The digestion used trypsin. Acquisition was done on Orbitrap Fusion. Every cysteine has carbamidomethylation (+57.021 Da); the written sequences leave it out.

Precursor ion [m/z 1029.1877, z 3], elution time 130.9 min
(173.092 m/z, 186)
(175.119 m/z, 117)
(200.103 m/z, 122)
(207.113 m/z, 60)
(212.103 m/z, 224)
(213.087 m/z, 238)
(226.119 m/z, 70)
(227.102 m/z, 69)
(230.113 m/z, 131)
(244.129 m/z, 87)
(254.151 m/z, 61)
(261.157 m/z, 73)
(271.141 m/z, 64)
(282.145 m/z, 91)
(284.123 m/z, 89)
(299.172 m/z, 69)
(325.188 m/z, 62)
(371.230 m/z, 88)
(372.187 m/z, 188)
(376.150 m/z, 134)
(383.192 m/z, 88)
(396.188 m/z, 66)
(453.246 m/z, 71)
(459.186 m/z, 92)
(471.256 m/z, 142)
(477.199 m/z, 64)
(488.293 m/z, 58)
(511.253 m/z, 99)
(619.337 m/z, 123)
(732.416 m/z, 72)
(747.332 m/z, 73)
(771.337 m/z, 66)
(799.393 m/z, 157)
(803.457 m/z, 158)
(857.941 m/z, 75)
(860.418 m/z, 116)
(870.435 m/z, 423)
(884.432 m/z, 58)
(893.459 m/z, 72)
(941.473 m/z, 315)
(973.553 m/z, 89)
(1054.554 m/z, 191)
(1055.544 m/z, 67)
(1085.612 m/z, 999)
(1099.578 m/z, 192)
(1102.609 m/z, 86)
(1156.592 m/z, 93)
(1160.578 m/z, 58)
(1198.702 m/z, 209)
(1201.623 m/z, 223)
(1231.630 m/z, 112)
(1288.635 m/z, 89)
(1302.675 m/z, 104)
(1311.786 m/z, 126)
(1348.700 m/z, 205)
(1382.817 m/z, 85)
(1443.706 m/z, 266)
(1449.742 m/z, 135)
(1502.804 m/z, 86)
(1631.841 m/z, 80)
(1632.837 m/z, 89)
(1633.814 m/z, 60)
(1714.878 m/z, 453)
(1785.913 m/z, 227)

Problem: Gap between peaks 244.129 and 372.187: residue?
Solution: The peaks are 128.058 apart, matching glutamine (Q) with residue mass 128.059.

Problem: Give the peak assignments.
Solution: y4 = 488.293, y5 +M = 619.337, y6 +I = 732.416, y7 +A = 803.457, y9 +AV = 973.553, y10 +E = 1102.609, y11 +E = 1231.630, y12 +A = 1302.675, y14 +SL = 1502.804, y16 +PD = 1714.878, y16++ = 857.941, y17 +A = 1785.913, y17++ = 893.459, y21++ = 1099.578, y22++ +N = 1156.592, b2 +TA = 173.092, b3 +A = 244.129, b4 +Q = 372.187, b5 +V = 471.256, y26-H2O++ = 1348.700, b3-H2O = 226.119, b5-H2O = 453.246, internal AAQ = 271.141, internal APD = 284.123, internal AQV = 299.172

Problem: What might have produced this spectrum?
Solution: TAAQVMTANPTTIAPDSLAEEAVAIMNARK
Certainty: fairly confident
Other contenders: none found

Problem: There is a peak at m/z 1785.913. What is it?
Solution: Assignment for m/z 1785.913: y17, i.e. the last 17 residues (APDSLAEEAVAIMNARK), charge 1+.

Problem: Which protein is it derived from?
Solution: Arabinose 5-phosphate isomerase (kdsD, Q5LWM9, Ruegeria pomeroyi), residues 263 to 292.

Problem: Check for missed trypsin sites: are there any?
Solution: 1 altogether: after R29.

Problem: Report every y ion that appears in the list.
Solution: y4, y5, y6, y7, y9, y10, y11, y12, y14, y16, y17, y21 and y22.